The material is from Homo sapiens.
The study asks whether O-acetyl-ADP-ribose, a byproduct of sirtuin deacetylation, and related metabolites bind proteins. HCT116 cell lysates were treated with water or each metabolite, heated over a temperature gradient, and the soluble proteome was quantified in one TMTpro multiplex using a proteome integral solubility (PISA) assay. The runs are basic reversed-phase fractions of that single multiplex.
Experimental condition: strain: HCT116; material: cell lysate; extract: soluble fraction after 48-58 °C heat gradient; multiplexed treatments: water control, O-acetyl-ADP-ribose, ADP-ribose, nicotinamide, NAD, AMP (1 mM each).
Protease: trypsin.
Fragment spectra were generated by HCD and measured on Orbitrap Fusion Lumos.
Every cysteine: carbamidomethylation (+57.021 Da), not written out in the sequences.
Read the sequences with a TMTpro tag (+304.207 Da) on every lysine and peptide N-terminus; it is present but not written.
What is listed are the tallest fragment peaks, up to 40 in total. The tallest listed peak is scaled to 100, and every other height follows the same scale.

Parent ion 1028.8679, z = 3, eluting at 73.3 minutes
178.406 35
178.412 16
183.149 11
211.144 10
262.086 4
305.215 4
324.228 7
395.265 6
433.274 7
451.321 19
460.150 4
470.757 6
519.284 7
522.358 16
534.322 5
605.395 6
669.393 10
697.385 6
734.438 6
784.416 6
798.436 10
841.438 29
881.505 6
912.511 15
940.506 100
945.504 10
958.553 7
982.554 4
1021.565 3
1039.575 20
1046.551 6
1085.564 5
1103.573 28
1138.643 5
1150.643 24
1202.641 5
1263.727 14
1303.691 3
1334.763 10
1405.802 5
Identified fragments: y1 at 451.32 | y2 at 522.36 | y3 at 669.39 | y4 at 798.44 | y5 at 945.50 | y6 at 1046.55 | y7 at 1103.57 | y8 at 1202.64 | y9 at 1303.69 | b1 at 433.27 | b2 at 534.32 | b3 at 697.39 | b4 at 784.42 | b5 at 841.44 | b6 at 940.51 | b8 at 1150.64 | b9 at 1263.73 | b10 at 1334.76 | b11 at 1405.80 | y3-CH4SO at 605.40 | y4-CH4SO at 734.44 | y5-CH4SO at 881.51 | y6-CH4SO at 982.55 | y7-CH4SO at 1039.58 | y7-H2O at 1085.56 | y8-CH4SO at 1138.64 | a6 at 912.51 | int(PI-CO) at 183.15 | int(PI) at 211.14 | int(NM[Oxidation]) at 262.09 | int(PII) at 324.23 | int(PIIA) at 395.27 | tag ion at 305.22
Best hit: QTYSGVPIIAANM[Oxidation]DTVGTFEM[Oxidation]AK
Estimated probability: 99%
Other possibilities: n/a
PTMs: oxidation on M13 and oxidation on M21; Molecular formula: C123[13C]14H220N28[15N]4O43S2; Share of listed intensity explained: 84%; From protein: GMP reductase 2 (GMPR2, Q9P2T1); Protein positions: 43-65; Taxon: Homo sapiens; Observed mass: 3083.582 Da